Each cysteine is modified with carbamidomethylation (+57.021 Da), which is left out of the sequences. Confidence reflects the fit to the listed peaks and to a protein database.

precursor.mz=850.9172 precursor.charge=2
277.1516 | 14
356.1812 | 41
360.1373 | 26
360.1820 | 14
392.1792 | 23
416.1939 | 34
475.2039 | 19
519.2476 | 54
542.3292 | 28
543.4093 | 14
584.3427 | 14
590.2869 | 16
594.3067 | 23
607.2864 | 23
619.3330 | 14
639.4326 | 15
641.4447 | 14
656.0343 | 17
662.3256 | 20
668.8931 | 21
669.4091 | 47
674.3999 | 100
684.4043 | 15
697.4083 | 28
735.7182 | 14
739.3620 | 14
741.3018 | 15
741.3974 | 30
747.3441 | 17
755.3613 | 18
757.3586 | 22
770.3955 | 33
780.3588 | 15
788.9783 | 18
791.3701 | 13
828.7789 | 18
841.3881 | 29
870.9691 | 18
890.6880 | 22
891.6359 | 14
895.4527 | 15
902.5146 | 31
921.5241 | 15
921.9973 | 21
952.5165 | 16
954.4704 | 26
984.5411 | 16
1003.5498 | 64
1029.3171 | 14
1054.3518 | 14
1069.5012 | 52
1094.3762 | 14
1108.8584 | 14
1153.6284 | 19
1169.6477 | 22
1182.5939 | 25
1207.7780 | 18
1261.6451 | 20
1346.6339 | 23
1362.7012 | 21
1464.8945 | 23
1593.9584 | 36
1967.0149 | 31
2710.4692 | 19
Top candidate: [Delta:H(2)C(2)]-SLEYLDLSFNQMSK (toss-up)
Precursor neutral mass: 1699.820 Da
Fragment matches: {"y5": 607.2864, "y7": 841.3881, "y8": 954.4704, "y9": 1069.5012, "y10": 1182.5939, "b3": 356.1812, "b4": 519.2476}

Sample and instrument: Sample species: Mus musculus. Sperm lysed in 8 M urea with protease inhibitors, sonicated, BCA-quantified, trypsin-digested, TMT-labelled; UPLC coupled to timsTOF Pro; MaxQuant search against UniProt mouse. Experimental condition: material: sperm from caudal epididymis; time: 8 weeks old; multiplexed genotypes: Tmem232 knockout and wild type. Proteolytic enzyme: trypsin. Run on timsTOF Pro. Fragment peaks have been charge-reduced to 1+ wherever their charge could be determined.